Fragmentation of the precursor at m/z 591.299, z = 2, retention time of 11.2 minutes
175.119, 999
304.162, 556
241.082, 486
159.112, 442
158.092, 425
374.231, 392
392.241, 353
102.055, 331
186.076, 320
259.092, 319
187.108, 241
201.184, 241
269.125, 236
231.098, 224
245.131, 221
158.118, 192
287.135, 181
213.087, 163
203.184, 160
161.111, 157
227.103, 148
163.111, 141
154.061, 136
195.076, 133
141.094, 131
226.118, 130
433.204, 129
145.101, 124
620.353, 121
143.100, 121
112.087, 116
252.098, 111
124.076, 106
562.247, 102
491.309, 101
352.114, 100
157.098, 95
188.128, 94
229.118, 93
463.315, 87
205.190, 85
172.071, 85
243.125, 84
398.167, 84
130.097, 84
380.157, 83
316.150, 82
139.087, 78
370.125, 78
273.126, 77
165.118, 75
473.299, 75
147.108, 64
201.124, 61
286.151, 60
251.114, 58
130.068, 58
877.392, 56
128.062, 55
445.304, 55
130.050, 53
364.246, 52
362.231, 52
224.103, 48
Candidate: [+304.2054]-SVEEEER 0.99
Elemental formula: C41[13C]7H80N13[15N]O20 | Calculated monoisotopic mass: 1180.5879 Da | Intensity explained: 35% | Bond coverage: 6 of 6 | Source protein: Ribosome-binding protein 1 (Rrbp1, F1M853) | Protein positions: 1195-1201 | Neutral mass: 1180.583 Da | Residues whose order the peaks leave open: none
Matched peaks:
175.119, 999 y1
304.162, 556 y2
241.082, 486 ?
159.112, 442 ?
158.092, 425 y1-NH3
374.231, 392 ?
392.241, 353 b1
102.055, 331 immonium E
186.076, 320 ?
259.092, 319 ?
187.108, 241 ?
201.184, 241 ?
269.125, 236 ?
231.098, 224 ?
245.131, 221 ?
158.118, 192 ?
287.135, 181 y2-NH3
213.087, 163 ?
203.184, 160 ?
161.111, 157 ?
227.103, 148 ?
163.111, 141 ?
154.061, 136 ?
195.076, 133 ?
141.094, 131 ?
226.118, 130 ?
433.204, 129 y3
145.101, 124 ?
620.353, 121 b3
143.100, 121 ?
112.087, 116 immonium R-NH3
252.098, 111 ?
124.076, 106 ?
562.247, 102 y4
491.309, 101 b2
352.114, 100 ?
157.098, 95 ?
188.128, 94 ?
229.118, 93 ?
463.315, 87 a2
205.190, 85 ?
172.071, 85 ?
243.125, 84 ?
398.167, 84 ?
130.097, 84 ?
380.157, 83 ?
316.150, 82 ?
139.087, 78 ?
370.125, 78 ?
273.126, 77 ?
165.118, 75 ?
473.299, 75 b2-H2O
147.108, 64 ?
201.124, 61 ?
286.151, 60 y2-H2O
251.114, 58 ?
130.068, 58 ?
877.392, 56 ?
128.062, 55 ?
445.304, 55 ?
130.050, 53 ?
364.246, 52 a1
362.231, 52 ?
224.103, 48 ?

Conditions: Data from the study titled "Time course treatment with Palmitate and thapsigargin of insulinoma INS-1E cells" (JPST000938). Organism: Rattus rattus. Experimental condition: material: INS-1E insulinoma cells; strain: INS-1E. Digestion: trypsin. Acquisition details: instrument LTQ Orbitrap Velos, fragmentation HCD.